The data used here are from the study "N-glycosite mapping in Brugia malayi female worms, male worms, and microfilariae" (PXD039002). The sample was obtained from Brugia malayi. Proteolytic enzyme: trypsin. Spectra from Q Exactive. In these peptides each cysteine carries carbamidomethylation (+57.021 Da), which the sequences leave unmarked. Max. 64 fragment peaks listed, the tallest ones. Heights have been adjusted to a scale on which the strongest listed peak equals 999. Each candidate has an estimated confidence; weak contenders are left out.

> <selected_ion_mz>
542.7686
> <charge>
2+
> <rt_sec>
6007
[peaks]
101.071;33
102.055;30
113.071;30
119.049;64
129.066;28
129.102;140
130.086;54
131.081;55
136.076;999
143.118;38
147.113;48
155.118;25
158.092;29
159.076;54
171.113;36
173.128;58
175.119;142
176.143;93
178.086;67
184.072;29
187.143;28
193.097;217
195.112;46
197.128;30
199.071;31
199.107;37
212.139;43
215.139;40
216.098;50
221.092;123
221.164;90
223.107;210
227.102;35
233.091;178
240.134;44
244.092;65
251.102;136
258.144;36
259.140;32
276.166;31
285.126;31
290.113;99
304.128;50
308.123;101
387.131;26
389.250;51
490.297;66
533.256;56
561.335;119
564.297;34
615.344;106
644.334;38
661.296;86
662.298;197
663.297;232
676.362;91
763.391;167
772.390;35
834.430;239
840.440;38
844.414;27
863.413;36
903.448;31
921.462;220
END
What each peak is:
- y1+, 175.119
- y2+, 276.166
- y3+, 389.250
- y4+, 490.297
- y5+, 561.335
- y6+, 676.362
- y7+, 763.391
- y8+, 834.430
- y9+, 921.462
- b2+, 251.102
- y1-NH3+, 158.092
- y2-NH3+, 259.140
- y9-H2O+, 903.448
- b2-H2O+, 233.091
- b3-H2O+, 304.128
- a2+, 223.107
- SA-CO internal, 131.081
- SA internal, 159.076
- TL-CO internal, 187.143
- TL-H2O internal, 197.128
- TL internal, 215.139
- Imm-Y, 136.076
Suggested sequence: YSASDATLTR
ID confidence: 0.99
Other possibilities: none
Precursor mass error: +2.8 ppm
Explained intensity: 52%
Cleavages seen: 9 of 9
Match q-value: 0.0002
Neutral mass: 1083.523 Da
Residues the ladder does not order: none